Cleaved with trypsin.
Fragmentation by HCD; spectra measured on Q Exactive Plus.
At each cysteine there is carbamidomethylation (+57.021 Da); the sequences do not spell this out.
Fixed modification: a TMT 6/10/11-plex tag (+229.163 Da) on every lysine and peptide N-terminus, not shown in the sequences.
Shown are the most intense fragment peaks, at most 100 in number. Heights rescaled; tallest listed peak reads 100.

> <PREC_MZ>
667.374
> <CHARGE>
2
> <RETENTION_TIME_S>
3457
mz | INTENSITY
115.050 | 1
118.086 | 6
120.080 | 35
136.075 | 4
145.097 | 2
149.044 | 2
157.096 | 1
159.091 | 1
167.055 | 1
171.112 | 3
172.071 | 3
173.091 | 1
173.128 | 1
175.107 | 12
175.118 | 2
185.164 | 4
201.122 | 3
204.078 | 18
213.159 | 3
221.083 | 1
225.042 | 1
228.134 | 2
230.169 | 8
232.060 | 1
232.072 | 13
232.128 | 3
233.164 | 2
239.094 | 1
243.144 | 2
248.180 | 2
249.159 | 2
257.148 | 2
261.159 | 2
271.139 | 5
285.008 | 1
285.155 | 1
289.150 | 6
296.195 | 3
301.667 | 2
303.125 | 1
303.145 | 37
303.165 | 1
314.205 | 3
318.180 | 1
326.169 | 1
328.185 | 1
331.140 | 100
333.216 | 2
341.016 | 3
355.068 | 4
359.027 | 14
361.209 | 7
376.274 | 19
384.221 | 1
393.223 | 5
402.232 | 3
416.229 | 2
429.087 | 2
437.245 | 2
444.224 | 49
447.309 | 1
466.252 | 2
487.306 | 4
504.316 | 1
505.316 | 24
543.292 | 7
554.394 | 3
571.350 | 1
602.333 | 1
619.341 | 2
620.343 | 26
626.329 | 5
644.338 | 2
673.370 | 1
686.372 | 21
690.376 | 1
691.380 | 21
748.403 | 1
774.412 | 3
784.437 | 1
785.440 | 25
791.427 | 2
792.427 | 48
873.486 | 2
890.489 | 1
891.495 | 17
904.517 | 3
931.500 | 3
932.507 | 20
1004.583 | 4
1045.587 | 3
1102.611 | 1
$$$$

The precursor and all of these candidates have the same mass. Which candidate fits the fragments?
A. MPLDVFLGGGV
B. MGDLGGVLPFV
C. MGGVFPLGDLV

A fits best.

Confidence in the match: 99%
Peak identities: y1 +V = 118.09, y2 +G = 175.11, y3 +G = 232.13, y4 +G = 289.15, y5 +L = 402.23, b1 +M = 361.21, b3 +PL = 571.35, b4 +D = 686.37, b5 +V = 785.44, b6 +F = 932.51, b7 +L = 1045.59, b8 +G = 1102.61, y2-H2O = 157.10, y4-H2O = 271.14, a1 = 333.22, a6 = 904.52, internal GGG = 172.07, internal LGG = 228.13, internal LGGG = 285.16, internal FLG = 318.18, internal PLD = 326.17, internal LDV = 328.19, imm F = 120.08, cleaved tag = 230.17